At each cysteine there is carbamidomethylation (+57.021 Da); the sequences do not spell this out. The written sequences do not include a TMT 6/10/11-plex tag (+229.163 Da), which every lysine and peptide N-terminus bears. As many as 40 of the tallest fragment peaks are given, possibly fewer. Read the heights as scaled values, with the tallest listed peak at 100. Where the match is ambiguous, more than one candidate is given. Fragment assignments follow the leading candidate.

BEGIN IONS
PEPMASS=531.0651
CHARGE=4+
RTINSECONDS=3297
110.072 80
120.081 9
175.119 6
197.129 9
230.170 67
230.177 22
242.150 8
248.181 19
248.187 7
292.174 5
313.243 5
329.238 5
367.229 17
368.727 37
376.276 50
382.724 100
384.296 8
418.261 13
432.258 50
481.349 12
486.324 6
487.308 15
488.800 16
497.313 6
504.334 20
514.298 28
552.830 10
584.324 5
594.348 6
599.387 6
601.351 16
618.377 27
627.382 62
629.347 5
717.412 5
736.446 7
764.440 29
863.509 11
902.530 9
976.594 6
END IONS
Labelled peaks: 376.28 (y1 +K), 504.33 (y2 +Q), 618.38 (y3 +N), 367.23 (b1 +H), 514.30 (b2 +F), 627.38 (b3 +I), 764.44 (b4 +H), 382.72 (b4++), 863.51 (b5 +V), 432.26 (b5++), 976.59 (b6 +L), 488.80 (b6++), 552.83 (b7++ +Q), 486.32 (y2-H2O), 487.31 (y2-NH3), 601.35 (y3-NH3), 594.35 (b8-H2O++), 599.39 (a3), 736.45 (a4), 242.15 (int(LQ)), 110.07 (Imm-H), 120.08 (Imm-F), 230.17 (cleaved tag)
Proposed peptide: HFIHVLQTGQINQK (99%)
Mods: only the fixed ones | Chemical formula: C91[13C]8H159N25[15N]2O24 | Species: Homo sapiens | Neutral mass: 2120.231 Da | Residues whose order the peaks leave open: T8-I11

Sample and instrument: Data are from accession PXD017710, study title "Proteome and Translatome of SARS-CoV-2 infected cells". Organism of origin: Homo sapiens. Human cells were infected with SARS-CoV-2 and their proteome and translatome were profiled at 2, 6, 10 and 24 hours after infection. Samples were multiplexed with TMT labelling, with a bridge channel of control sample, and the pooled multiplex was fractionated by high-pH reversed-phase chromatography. Protease for the digest: trypsin. Instrument: Q Exactive HF (fragmentation by HCD).